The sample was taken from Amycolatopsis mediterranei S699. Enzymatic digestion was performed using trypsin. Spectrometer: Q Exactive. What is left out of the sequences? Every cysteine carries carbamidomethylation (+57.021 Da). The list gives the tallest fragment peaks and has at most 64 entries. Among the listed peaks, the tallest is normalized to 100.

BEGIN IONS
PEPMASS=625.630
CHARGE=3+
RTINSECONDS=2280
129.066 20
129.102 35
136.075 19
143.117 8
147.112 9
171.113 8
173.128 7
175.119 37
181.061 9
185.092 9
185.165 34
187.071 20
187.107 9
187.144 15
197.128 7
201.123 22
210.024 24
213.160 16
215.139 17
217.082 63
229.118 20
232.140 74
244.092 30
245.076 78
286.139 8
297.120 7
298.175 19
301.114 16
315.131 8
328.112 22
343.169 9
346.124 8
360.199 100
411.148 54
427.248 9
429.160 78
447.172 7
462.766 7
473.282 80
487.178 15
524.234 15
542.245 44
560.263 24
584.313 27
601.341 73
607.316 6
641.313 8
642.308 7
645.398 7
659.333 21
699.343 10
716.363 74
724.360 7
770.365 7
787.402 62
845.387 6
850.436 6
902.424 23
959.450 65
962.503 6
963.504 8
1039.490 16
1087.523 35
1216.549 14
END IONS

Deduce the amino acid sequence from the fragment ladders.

Given a precursor m/z of 625.630 and a charge of 3+, the neutral mass equals 1873.868 Da.

Take water plus a proton (19.018) as the start and read the y series from the C-terminus:
y1 175.119: +156.101 = R
y2 232.140: +57.021 = G
y3 360.199: +128.059 = Q
y4 473.282: +113.083 = L/I
y5 601.341: +128.059 = Q
y6 716.363: +115.022 = D
y7 787.402: +71.039 = A
y8 902.424: +115.022 = D
y9 959.450: +57.026 = G
y? 1087.523: +128.073 = a gap consistent with Q, or A + G
y? 1216.549: +129.026 = E
Difference between MH+ and the last y ion: 658.33 = a gap, not read here

From a start of one proton (1.007), the b ions read from the N-terminal end:
b2 245.076: +244.069 = a gap consistent with D + E, or M(+15.99) + P
b3 346.124: +101.048 = T
b4 447.172: +101.048 = T
b5 560.263: +113.091 = L/I
b6 659.333: +99.070 = V
b8 845.387: +186.054 = a gap consistent with A + D, or E + G

From b 845.387, y 1087.523 and the neutral mass: 57.03 = G
From b 845.387, y 959.450 and the neutral mass: 71.05 = A

The steps fix <244.069>TTLVEGAGDADQLQGR, where a mass stands for residues that they leave open. L = Leu or Ile.

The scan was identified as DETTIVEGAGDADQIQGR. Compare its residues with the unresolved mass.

244.069 = DE (calculated 244.070)
Whole peptide: calculated 1873.865 Da, measured 1873.868.

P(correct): 99%
Fragment matches:
GA internal	129.066
y1+	175.119
IV-CO internal	185.165
EG internal	187.071
TI-CO internal	187.144
TI-H2O internal	197.128
VE-CO internal	201.123
IV internal	213.160
TI internal	215.139
a2+	217.082
VE internal	229.118
y2+	232.140
DQ internal	244.092
b2+	245.076
VEG internal	286.139
GAGD internal	301.114
ADQ internal	315.131
b3-H2O+	328.112
y3-NH3+	343.169
b3+	346.124
y3+	360.199
b4-H2O+	429.160
b4+	447.172
y4+	473.282
b5-H2O+	542.245
b5+	560.263
y5-NH3+	584.313
y5+	601.341
b6-H2O+	641.313
b6+	659.333
y6-NH3+	699.343
y6+	716.363
b7-H2O+	770.365
y7+	787.402
b8+	845.387
y8+	902.424
y9+	959.450
y11+	1087.523
y12+	1216.549